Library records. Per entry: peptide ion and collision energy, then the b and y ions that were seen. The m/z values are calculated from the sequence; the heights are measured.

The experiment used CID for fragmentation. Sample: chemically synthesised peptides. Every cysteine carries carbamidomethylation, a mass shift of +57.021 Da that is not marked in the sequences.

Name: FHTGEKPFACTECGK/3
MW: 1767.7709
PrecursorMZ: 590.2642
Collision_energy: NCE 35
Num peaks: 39
204.134 1 y2
222.106 1 b4^2
285.135 51 b2
297.631 1 y5^2
350.674 2 b6^2
364.165 6 y3
377.647 1 y6^2
386.182 5 b3
399.201 1 b7^2
413.165 1 y7^2
443.204 1 b4
472.735 2 b8^2
486.699 1 y8^2
493.208 3 y4
508.253 2 b9^2
535.226 22 y9^2
572.246 12 b5
594.255 1 y5
599.273 4 y10^2
638.793 1 b11^2
663.794 1 y11^2
692.305 33 y12^2
700.341 2 b6
742.829 100 y13^2
754.286 5 y6
783.329 2 b13^2
797.394 1 b7
811.359 1 y14^2
811.840 3 b14^2
825.323 4 y7
944.462 1 b8
972.391 1 y8
1015.500 1 b9
1069.444 6 y9
1175.530 1 b10
1197.539 1 y10
1276.578 1 b11
1326.582 1 y11
1405.620 1 b12

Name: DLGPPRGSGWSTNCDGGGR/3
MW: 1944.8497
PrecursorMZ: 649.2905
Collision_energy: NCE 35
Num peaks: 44
229.118 7 b2
231.109 1 y5^2
232.140 2 y2
286.140 3 b3
289.162 2 y3
311.124 2 y6^2
346.183 7 y4
347.188 2 b7^2
368.146 7 y7^2
383.193 2 b4
418.669 7 y8^2
461.210 12 y5
462.185 14 y9^2
480.245 2 b5
512.254 13 b10^2
555.225 3 y10^2
555.770 20 b11^2
583.736 9 y11^2
606.294 8 b12^2
621.241 32 y6
636.346 4 b6
655.763 1 y13^2
663.315 6 b13^2
693.368 4 b7
733.813 3 y14^2
735.284 21 y7
743.331 13 b14^2
780.400 6 b8
800.844 6 b15^2
829.355 5 b16^2
830.866 28 y16^2
836.332 16 y8
837.421 8 b9
859.377 100 y17^2
886.376 4 b18^2
915.919 1 y18^2
923.364 10 y9
1023.501 9 b10
1109.443 1 y10
1110.533 4 b11
1166.464 1 y11
1211.580 3 b12
1310.518 1 y13
1325.623 1 b13

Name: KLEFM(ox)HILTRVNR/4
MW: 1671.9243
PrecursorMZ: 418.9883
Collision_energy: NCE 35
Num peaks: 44
145.085 1 y2^2
175.119 14 y1
182.115 1 y4^3
186.118 1 b3^2
194.619 1 y3^2
215.798 1 y5^3
242.186 2 b2
268.135 1 b6^3
289.162 3 y2
291.187 4 y7^3
305.830 3 b7^3
323.193 8 y5^2
333.170 3 b5^2
336.874 24 y8^3
343.525 1 b8^3
371.229 10 b3
377.207 3 b9^3
379.735 100 y6^2
385.885 4 y9^3
388.230 9 y3
401.699 29 b6^2
429.241 4 b10^3
434.908 37 y10^3
436.277 65 y7^2
458.241 12 b7^2
462.264 24 b11^3
477.922 39 y11^3
500.278 7 b12^3
504.807 55 y8^2
515.617 74 y12^3
518.297 6 b4
544.331 2 y4
565.307 3 b9^2
578.324 8 y9^2
643.358 3 b10^2
645.379 1 y5
651.859 29 y10^2
665.333 2 b5
716.380 7 y11^2
749.914 1 b12^2
758.463 1 y6
772.922 1 y12^2
802.392 5 b6
1028.560 1 b8

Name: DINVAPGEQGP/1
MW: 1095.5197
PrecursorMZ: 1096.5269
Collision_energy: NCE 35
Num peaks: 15
343.161 1 b3
430.193 1 y4
442.230 1 b4
487.215 1 y5
513.267 2 b5
584.267 100 y6
610.320 1 b6
655.305 26 y7
667.341 1 b7
754.373 3 y8
796.384 10 b8
868.416 6 y9
924.442 25 b9
981.464 19 b10
981.500 19 y10

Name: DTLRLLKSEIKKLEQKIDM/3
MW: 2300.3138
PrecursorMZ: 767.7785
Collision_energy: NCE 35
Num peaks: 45
217.082 1 b2
265.085 4 y2
300.179 2 b5^2
330.166 3 b3
378.169 5 y3
382.186 2 y6^2
464.285 4 b8^2
486.267 11 b4
506.264 18 y4
528.806 6 b9^2
585.348 13 b10^2
599.351 12 b5
623.365 23 y10^2
634.323 14 y5
649.396 46 b11^2
687.887 10 y11^2
712.435 100 b6
713.443 61 b12^2
731.403 23 y12^2
763.365 1 y6
769.985 4 b13^2
795.450 7 y13^2
834.506 55 b14^2
840.530 24 b7
876.450 26 y7
898.536 40 b15^2
908.534 8 y15^2
927.562 9 b8
962.583 51 b16^2
986.585 12 y16^2
1004.544 39 y8
1019.125 29 b17^2
1056.605 24 b9
1076.639 20 b18^2
1093.651 3 y18^2
1132.639 9 y9
1169.689 16 b10
1245.724 4 y10
1297.784 6 b11
1374.766 1 y11
1425.879 1 b12
1461.798 1 y12
1538.963 1 b13
1589.893 1 y13
1668.005 1 b14